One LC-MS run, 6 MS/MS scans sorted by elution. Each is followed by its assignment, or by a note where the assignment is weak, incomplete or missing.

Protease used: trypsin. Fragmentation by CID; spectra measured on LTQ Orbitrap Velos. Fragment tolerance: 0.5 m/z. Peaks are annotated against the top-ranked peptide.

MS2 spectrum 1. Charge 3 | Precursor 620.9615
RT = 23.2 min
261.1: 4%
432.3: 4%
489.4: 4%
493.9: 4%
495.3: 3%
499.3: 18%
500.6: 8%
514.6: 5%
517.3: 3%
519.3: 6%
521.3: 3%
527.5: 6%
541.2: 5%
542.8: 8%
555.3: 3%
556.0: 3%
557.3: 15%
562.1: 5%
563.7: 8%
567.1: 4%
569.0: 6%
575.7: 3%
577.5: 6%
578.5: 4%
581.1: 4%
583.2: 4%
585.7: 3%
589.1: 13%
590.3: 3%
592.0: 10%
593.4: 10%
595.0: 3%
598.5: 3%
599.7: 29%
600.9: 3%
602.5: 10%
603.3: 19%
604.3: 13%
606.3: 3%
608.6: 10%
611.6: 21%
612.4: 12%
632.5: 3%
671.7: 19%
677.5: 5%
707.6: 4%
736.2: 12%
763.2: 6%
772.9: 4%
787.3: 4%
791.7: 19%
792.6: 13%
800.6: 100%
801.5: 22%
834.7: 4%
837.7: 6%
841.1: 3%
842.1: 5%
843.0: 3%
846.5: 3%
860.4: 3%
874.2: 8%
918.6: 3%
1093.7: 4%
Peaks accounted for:
- 499.3: y9^2+
- 542.8: y10^2+
- 671.7: y13^2+
- 736.2: y14^2+
- 800.6: y15^2+
- 874.2: y16^2+
- 261.1: b2
- 519.3: b4
- 432.3: b8^2+
Hits:
1. LM(ox)EETGVSYASKGENTK picked at isotope +1, secure, 99%

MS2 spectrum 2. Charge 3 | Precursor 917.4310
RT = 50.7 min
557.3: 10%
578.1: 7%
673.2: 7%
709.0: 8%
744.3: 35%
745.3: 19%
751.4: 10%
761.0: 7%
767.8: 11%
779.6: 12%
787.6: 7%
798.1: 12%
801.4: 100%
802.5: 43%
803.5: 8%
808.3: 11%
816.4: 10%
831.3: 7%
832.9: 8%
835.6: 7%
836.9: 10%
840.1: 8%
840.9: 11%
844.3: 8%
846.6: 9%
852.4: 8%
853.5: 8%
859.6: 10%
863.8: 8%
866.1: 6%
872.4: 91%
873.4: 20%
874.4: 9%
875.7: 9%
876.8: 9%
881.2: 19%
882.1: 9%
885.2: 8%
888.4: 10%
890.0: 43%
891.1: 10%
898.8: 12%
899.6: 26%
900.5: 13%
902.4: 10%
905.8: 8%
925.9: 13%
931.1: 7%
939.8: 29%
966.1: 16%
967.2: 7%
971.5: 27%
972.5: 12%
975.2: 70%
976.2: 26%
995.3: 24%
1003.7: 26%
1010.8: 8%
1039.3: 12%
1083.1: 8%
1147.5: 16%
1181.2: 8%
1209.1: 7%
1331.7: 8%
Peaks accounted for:
- 744.3: y6
- 801.4: y7
- 872.4: y8
- 971.5: y9
- 1083.1: y19^2+
- 888.4: b7
- 816.4: b14^2+
- 890.0: b15^2+
- 939.8: b16^2+
- 975.2: b17^2+
- 1003.7: b18^2+
- 966.1: b17-H2O^2+
- 557.3: a5
- 745.3: y6 isotope
- 802.5: y7 isotope
- 873.4: y8 isotope
- 972.5: y9 isotope
Hits:
1. EVQEVFRAQDQDEGFVAGPEQQSR picked at isotope +1, probable, 90%

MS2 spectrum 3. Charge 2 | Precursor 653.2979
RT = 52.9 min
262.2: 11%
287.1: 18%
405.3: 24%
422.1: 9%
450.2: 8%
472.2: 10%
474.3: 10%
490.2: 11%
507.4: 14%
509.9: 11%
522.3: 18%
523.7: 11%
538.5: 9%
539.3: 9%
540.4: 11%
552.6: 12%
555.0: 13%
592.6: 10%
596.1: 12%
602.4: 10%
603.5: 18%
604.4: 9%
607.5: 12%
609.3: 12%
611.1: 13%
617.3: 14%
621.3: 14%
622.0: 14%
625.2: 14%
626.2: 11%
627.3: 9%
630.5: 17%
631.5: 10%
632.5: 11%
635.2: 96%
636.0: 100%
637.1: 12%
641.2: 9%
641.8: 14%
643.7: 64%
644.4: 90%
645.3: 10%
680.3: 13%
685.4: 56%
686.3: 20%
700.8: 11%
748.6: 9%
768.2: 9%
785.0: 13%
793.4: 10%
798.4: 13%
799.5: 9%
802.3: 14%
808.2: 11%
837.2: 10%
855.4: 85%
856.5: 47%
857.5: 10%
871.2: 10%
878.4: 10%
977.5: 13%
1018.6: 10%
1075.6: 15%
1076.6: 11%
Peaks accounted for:
- 262.2: y2
- 522.3: y4
- 685.4: y5
- 798.4: y6
- 855.4: y7
- 1018.6: y8
- 509.9: y8^2+
- 1075.6: y9
- 538.5: y9^2+
- 287.1: b3
- 450.2: b4
- 507.4: b5
- 490.2: b5-NH3
- 422.1: a4
- 643.7: parent-H2O^2+
- 686.3: y5 isotope
- 856.5: y7 isotope
- 1076.6: y9 isotope
Hits:
1. DNGYGLYM(ox)LDK picked at isotope +1, secure, 99%

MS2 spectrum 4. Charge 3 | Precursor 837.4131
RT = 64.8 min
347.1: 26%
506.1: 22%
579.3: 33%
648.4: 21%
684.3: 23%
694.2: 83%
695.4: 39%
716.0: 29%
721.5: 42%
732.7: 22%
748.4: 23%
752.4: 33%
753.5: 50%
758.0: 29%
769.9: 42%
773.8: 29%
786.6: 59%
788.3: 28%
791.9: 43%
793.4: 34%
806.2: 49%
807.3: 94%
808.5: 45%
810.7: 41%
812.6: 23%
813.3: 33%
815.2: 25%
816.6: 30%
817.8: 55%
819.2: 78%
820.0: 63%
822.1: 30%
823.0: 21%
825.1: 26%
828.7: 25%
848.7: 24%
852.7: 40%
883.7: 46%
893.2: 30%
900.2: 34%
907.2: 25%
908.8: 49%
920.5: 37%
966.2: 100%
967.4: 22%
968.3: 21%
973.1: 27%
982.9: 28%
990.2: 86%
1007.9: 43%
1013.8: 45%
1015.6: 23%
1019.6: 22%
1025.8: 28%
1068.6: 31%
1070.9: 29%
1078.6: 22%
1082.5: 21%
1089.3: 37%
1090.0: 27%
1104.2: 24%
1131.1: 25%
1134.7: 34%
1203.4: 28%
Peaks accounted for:
- 347.1: y3
- 694.2: y6
- 807.3: y7
- 920.5: y8
- 579.3: b5
- 813.3: b7
- 1203.4: b10
- 752.4: b13^2+
- 852.7: b15^2+
- 908.8: b16^2+
- 1025.8: b18^2+
- 1082.5: b19^2+
- 1131.1: b20-H2O^2+
Hits:
1. NAM(ox)FVPHYNLN(deam)ANSIIYALN(deam)GR, uncertain, 40%
2. NAM(ox)FVPHYN(deam)LNANSIIYALN(deam)GR, outside chance, 20%
3. N(deam)AM(ox)FVPHYNLNANSIIYALN(deam)GR, outside chance, 15%
4. NAM(ox)FVPHYNLNANSIIYALN(deam)GR picked at isotope +1, outside chance, 10%

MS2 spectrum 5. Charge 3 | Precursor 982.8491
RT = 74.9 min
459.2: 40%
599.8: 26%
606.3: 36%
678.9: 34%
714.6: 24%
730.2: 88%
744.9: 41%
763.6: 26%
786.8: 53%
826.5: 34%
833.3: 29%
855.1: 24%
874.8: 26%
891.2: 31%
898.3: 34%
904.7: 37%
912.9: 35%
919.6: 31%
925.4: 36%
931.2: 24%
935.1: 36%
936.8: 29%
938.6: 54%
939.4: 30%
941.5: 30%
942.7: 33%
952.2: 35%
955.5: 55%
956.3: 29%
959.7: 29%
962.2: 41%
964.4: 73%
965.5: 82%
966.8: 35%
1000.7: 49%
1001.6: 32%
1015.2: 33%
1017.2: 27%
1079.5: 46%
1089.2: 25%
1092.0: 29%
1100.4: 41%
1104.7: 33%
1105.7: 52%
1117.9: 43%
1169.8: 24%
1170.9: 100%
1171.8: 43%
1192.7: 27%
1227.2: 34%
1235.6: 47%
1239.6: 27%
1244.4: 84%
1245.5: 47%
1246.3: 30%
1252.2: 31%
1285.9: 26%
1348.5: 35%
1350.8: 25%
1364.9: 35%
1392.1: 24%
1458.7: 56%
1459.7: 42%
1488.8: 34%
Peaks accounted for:
- 459.2: y5
- 606.3: y6
- 919.6: y9
- 1458.7: y14
- 730.2: y14^2+
- 786.8: y15^2+
- 1285.9: y25^2+
- 1488.8: b14
- 744.9: b14^2+
- 1079.5: b20^2+
- 1170.9: b22^2+
- 1244.4: b23^2+
- 1169.8: y22-H2O^2+
- 941.5: b18-H2O^2+ or y18-H2O^2+
- 1392.1: b27-H2O^2+ or b27-NH3^2+
- 1459.7: y14 isotope
Hits:
1. N(deam)FLAGSKDNVISQIPSQVQELAFPGSAK, outside chance, 30%
2. NFLAGSKDN(deam)VISQIPSQVQELAFPGSAK, outside chance, 15%
3. NFLAGSKDNVISQIPSQVQELAFPGSAK picked at isotope +1, outside chance, 15%
4. NFLAGSKDNVISQ(deam)IPSQVQELAFPGSAK, outside chance, 15%

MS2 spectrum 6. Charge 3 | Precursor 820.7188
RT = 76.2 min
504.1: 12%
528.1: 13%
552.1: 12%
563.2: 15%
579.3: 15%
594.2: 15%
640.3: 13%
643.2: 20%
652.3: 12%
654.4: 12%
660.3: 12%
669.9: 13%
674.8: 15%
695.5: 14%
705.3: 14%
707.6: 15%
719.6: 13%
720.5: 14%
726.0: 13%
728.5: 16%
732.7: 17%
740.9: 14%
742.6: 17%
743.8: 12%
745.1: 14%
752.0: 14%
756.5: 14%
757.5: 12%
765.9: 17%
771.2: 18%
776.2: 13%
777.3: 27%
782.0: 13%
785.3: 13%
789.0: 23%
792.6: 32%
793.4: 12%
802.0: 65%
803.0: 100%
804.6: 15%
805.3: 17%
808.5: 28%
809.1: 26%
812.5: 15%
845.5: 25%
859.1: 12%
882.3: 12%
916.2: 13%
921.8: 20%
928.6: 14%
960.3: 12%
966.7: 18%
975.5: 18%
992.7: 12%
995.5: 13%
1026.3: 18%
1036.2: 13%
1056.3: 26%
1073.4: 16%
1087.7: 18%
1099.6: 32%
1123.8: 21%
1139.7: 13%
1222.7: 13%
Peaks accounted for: none made
Hits: unassigned